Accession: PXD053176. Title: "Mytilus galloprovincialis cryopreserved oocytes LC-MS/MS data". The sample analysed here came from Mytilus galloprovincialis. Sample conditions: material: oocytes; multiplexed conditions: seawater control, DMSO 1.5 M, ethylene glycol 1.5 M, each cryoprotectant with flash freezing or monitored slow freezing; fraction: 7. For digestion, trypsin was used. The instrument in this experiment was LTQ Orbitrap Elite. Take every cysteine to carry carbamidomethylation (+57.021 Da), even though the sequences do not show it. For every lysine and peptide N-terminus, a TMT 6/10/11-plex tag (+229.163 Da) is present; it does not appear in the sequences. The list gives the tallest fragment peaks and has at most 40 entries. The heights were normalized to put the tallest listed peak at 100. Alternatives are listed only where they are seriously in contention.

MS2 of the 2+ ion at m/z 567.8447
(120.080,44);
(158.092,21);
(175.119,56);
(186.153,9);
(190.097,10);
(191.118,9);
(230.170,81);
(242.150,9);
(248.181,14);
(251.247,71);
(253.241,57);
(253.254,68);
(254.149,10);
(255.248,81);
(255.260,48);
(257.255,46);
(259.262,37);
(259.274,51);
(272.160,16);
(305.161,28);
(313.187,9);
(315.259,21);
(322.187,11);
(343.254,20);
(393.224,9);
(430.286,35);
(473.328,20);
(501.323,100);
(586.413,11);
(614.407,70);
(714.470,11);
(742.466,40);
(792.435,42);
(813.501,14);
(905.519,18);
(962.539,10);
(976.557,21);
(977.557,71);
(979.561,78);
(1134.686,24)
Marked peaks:
m/z 501.323: b3
m/z 230.170: whole tag
m/z 614.407: b4
m/z 175.119: y1
m/z 120.080: imm. F
m/z 792.435: y7
m/z 742.466: b5
m/z 430.286: b2
m/z 305.161: y2-NH3
m/z 1134.686: precursor
m/z 315.259: a1
m/z 158.092: y1-NH3
m/z 473.328: a3
m/z 343.254: b1
m/z 272.160: SAI internal
m/z 813.501: b6
m/z 322.187: y2
m/z 586.413: a4
m/z 714.470: a5
m/z 254.149: SAI-H2O internal
m/z 393.224: y3
m/z 313.187: AIQ internal
Match: LSAIQAFR (high)
Mods: only the fixed ones
Molecular formula: C49[13C]4H88N13[15N]O13
Precursor mass error: -1.0 ppm
Intensity explained: 49%
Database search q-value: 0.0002